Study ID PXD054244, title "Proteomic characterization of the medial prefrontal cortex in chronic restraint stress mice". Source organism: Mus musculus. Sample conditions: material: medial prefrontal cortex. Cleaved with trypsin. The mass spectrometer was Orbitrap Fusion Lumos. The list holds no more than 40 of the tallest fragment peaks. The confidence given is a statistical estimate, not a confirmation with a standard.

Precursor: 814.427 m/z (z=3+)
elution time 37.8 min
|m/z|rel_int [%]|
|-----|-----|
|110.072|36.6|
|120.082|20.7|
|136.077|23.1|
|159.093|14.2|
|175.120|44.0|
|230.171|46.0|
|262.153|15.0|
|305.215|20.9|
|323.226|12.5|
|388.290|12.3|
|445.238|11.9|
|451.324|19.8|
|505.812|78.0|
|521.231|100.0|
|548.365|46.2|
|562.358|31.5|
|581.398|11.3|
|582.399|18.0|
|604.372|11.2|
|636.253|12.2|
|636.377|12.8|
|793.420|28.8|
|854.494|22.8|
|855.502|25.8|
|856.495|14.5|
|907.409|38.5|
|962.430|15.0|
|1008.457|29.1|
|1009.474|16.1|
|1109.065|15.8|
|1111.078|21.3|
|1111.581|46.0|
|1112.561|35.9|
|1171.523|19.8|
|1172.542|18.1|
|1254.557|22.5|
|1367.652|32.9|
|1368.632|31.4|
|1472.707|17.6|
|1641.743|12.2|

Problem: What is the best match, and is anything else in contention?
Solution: [TMTpro]-K[TMTpro]GTDIM[Oxidation]YTGTLDC[Carbamidomethyl]WR
Probability correct: 0.99
Other contenders: none in contention

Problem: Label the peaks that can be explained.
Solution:
521.231  y3
505.812  b4^2
175.120  y1
907.409  y7
1367.652  y11-CH4SO
562.358  b5^2
1008.457  y8
136.077  imm. Y
1254.557  y10-CH4SO
305.215  intact tag
1171.523  y9
159.093  imm. W
636.253  y4

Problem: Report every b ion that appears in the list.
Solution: b4 and b5.